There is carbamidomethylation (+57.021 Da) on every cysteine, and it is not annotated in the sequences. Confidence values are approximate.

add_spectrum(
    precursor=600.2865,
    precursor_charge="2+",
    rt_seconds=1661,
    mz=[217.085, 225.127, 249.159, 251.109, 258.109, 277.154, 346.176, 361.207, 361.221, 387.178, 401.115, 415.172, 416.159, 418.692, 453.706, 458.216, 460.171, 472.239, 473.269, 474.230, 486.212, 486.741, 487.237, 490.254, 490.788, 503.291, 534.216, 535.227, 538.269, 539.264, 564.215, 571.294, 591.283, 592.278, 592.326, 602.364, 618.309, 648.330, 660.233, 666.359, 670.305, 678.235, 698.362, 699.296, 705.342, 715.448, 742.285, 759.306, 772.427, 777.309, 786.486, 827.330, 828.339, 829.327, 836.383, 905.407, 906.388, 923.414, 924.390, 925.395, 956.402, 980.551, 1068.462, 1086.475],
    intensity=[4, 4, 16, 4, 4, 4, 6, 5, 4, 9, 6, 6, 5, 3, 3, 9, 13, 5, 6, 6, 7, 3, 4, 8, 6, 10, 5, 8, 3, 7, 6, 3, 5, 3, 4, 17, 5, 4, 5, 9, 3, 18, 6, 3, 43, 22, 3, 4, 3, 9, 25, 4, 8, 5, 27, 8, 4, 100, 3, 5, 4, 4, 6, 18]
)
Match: LYSMSQEDVK
Estimated confidence: 0.99
PTMs: none
Formula: C51H82N12O19S
Precursor error: +3.7 ppm
Explained intensity: 48%
Cleavages seen: 7 of 9
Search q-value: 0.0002
Precursor neutral mass: 1198.558 Da
Order taken from the database: D8-K10
Matched peaks: {"249.159": "a2", "258.109": "internal-QE", "277.154": "b2", "346.176": "b3-H2O", "361.207": "y3", "418.692": "y7^2", "472.239": "y4-H2O", "490.254": "y4", "535.227": "y9-NH3^2", "591.283": "prec-H2O^2", "618.309": "y5", "705.342": "y6", "836.383": "y7", "905.407": "y8-H2O", "906.388": "y8-NH3", "923.414": "y8", "1068.462": "y9-H2O", "1086.475": "y9"}
Probably mixed in: GYGHALVAGISR (2+), giving b4 415.172, b5 486.212, y5 503.291, y6 602.364, b7 698.362, y7 715.448, y8 786.486

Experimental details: Species of origin: Adineta vaga. The enzyme used for digestion was trypsin. Data acquired on timsTOF Pro.